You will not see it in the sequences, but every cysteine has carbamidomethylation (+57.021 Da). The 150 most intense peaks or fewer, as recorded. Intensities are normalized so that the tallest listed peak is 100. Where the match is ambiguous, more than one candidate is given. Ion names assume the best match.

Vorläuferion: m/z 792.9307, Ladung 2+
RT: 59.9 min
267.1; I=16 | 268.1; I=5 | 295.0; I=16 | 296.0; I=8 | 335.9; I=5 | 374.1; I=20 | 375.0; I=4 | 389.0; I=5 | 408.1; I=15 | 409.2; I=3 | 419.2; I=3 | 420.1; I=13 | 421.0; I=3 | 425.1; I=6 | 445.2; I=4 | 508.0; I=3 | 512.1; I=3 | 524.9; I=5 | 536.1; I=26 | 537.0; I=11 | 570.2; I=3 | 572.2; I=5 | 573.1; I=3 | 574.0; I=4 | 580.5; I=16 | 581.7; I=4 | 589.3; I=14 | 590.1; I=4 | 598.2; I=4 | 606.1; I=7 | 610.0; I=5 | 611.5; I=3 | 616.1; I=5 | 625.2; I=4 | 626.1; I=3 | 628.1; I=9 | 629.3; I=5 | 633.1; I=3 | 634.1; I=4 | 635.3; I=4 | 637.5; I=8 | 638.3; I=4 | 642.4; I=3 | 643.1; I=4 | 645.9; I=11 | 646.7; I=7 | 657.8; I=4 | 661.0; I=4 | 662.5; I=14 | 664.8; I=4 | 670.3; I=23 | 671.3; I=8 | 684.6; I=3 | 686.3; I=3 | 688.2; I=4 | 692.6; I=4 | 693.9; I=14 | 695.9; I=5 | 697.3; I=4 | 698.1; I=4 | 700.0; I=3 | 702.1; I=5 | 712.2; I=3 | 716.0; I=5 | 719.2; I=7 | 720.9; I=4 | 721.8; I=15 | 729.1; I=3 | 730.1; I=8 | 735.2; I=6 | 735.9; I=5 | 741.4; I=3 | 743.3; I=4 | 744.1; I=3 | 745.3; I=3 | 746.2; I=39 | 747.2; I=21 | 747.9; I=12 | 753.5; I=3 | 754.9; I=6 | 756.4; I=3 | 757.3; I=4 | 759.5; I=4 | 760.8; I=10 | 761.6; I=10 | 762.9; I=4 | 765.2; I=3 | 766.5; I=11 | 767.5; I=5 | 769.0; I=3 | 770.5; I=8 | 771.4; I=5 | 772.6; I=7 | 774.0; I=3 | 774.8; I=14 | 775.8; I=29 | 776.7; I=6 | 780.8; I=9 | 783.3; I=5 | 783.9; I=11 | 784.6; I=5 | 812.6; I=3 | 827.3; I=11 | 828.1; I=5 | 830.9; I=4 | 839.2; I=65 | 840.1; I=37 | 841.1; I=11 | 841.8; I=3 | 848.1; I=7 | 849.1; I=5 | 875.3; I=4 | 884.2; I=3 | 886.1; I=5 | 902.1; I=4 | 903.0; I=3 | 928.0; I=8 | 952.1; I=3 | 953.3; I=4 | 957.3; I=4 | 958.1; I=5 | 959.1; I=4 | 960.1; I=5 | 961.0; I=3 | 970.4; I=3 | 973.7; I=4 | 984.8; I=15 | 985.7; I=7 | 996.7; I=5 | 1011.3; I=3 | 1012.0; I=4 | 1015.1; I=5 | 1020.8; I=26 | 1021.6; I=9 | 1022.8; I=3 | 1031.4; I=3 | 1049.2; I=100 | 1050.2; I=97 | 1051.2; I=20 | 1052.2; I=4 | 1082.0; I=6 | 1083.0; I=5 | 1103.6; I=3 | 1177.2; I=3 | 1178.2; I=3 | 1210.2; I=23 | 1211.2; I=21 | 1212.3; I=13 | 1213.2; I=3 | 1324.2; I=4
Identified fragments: y3 374.1; y4 445.2; y5 574.0; y8 839.2; y8(2+) 420.1; y10 1049.2; y11(2+) 589.3; y12(2+) 645.9; b2 295.0; b3 408.1; b4 536.1; b6 746.2; b9 1011.3; y6-NH3 628.1; y10-H2O 1031.4; b5-NH3 616.1; a2 267.1; parent-H2O(2+) 783.9; y3 isotope 375.0; b3 isotope 409.2; b4 isotope 537.0; b6 isotope 747.2; y8 isotope 840.1
What it could be:
1. FFLQPLPPAEAAQR: confident, 99%
Calculated monoisotopic mass: 1583.8460 Da
Precursor neutral mass: 1583.847 Da
Order taken from the database: P5-L6, P7-A9, A12-R14

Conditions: Digestion protease: trypsin. Fragmentation = CID. Low-resolution MS/MS; allow 0.5 m/z on fragment masses.